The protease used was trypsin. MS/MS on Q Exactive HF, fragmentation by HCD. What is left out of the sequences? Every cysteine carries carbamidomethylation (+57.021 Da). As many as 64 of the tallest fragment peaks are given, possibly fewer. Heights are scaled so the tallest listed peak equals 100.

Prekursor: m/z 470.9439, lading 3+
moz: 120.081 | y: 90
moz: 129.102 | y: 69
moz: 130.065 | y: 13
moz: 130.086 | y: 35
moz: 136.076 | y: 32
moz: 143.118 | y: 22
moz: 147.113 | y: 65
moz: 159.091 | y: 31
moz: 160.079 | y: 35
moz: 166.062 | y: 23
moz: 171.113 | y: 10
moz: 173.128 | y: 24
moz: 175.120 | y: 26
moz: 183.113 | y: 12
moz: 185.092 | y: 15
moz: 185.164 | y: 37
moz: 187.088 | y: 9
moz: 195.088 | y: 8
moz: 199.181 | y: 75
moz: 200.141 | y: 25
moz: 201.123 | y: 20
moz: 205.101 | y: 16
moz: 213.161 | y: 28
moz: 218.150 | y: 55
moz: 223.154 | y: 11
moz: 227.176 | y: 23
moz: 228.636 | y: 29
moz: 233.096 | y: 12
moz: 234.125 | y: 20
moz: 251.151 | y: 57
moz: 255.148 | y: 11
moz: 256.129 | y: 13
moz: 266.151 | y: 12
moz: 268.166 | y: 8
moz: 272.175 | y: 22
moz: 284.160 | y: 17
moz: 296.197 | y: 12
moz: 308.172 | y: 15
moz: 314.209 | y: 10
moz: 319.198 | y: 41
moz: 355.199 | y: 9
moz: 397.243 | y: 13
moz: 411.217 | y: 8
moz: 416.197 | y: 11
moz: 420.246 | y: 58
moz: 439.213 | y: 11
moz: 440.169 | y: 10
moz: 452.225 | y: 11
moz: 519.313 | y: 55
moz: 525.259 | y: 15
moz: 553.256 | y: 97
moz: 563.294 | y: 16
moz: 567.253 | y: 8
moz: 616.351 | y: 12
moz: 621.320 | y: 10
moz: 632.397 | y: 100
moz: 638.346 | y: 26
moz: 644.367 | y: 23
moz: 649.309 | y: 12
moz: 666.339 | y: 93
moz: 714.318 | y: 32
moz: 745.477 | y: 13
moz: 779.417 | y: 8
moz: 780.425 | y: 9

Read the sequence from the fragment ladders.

The precursor is at m/z 470.9439, its charge is 3+, and its neutral mass is 1409.810 Da.

y ions read from the C-terminal end; the starting point is water plus a proton (19.018):
y1 147.113: +128.095 = K
y2 218.150: +71.037 = A
y3 319.198: +101.048 = T
y4 420.246: +101.048 = T
y5 519.313: +99.067 = V
y6 632.397: +113.084 = L/I
y7 745.477: +113.080 = L/I
Last y -> MH+ (whole peptide): 665.34 = residues not identified by this step

Starting from a proton (1.007), the b series reads from the N-terminus:
b2 251.151: +250.144 = a mass that would fit H + L/I
b3 308.172: +57.021 = G
b4 439.213: +131.041 = M
b5 553.256: +114.043 = N
b6 666.339: +113.083 = L/I
b7 779.417: +113.078 = L/I

Result: (250.144 Da)GMNLLLVTTAK, incomplete where a mass is shown. Mass does not tell L from I, so L stands for either.

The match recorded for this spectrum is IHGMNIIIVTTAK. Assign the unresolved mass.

The gap of 250.144 is IH, calculated 250.143.
Calculated mass 1409.806 Da; observed 1409.810 Da.

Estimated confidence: 99%
Fragment ions: y1 = 147.113, y2 = 218.150, y3 = 319.198, y4 = 420.246, y5 = 519.313, y6 = 632.397, y7 = 745.477, b2 = 251.151, b3 = 308.172, b4 = 439.213, b5 = 553.256, b6 = 666.339, b7 = 779.417, y1-H2O = 129.102, y1-NH3 = 130.086, y2-H2O = 200.141, y2-NH3 = 201.123, b6-NH3 = 649.309, a2 = 223.154, a4 = 411.217, a5 = 525.259, a6 = 638.346, internal IV-CO = 185.164, internal HG = 195.088, internal II-CO = 199.181, internal IV = 213.161, internal II = 227.176, internal IVT-H2O = 296.197, internal IVT = 314.209, internal GMNI = 416.197, internal HGMN = 440.169